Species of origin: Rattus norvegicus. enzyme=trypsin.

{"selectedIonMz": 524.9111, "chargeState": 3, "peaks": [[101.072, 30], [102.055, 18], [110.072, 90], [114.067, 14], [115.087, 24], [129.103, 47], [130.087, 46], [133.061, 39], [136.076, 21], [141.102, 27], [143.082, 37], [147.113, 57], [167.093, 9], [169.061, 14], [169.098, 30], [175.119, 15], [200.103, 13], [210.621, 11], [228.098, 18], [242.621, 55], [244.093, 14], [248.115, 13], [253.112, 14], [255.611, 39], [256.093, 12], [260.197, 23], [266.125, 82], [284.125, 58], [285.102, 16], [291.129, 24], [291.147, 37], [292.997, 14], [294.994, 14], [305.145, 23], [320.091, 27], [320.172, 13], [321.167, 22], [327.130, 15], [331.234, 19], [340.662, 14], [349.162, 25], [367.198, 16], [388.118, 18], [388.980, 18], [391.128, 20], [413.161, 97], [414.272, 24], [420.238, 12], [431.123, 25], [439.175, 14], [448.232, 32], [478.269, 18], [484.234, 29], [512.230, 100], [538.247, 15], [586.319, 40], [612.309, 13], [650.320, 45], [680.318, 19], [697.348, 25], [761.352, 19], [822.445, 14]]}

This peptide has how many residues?
A total of 15 residues.

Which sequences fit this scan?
{"AGHM(ox)VPADQGDM(ox)ALK": "near certain"}

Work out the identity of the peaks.
y1 147.113 | y2 260.197 | y3 331.234 | y4 478.269 | y6 650.320 | b3 266.125 | b4 413.161 | b5 512.230 | b6++ 305.145 | b7 680.318 | b7++ 340.662 | y1-H2O 129.103 | y1-NH3 130.087 | y4-CH4SO 414.272 | y6-CH4SO 586.319 | y7-NH3 761.352 | b3-H2O 248.115 | b4-CH4SO 349.162 | b5-CH4SO 448.232 | a2 101.072 | a5 484.234 | internal-PAD 284.125 | internal-GDM(ox) 320.091 | internal-GDM(ox)A 391.128 | Imm-H 110.072